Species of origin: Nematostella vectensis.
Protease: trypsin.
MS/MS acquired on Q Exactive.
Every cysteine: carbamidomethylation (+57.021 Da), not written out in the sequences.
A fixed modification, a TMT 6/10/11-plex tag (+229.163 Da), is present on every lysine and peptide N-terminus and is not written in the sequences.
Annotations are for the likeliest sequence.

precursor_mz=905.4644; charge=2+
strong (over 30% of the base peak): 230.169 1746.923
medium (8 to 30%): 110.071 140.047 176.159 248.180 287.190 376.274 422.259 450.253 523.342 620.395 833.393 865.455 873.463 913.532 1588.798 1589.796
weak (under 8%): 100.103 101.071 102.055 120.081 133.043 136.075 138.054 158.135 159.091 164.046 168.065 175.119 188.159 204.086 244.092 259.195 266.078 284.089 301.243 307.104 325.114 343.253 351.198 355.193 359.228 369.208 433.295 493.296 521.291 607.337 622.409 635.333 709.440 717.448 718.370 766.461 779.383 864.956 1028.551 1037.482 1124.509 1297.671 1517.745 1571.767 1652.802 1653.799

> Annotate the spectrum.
[(376.27, "y1 +K"), (523.34, "y2 +F"), (622.41, "y3 +V"), (709.44, "y4 +S"), (766.46, "y5 +G"), (913.53, "y6 +F"), (1028.55, "y7 +D"), (287.19, "b1 +G"), (450.25, "b2 +Y"), (521.29, "b3 +A"), (635.33, "b4 +N"), (718.37, "b5-CH4SO"), (833.39, "b6-CH4SO"), (1037.48, "b8-CH4SO"), (1124.51, "b9-CH4SO"), (259.20, "a1"), (422.26, "a2"), (493.30, "a3"), (607.34, "a4"), (873.46, "precursor-CH4SO++"), (120.08, "imm(F)"), (136.08, "imm(Y)"), (230.17, "intact tag")]

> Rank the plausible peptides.
1. GYANM[Oxidation]DFGSVFK (prob. 99%)

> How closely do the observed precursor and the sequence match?
The mass error is -1.7 ppm, as the calculated m/z is 905.4659.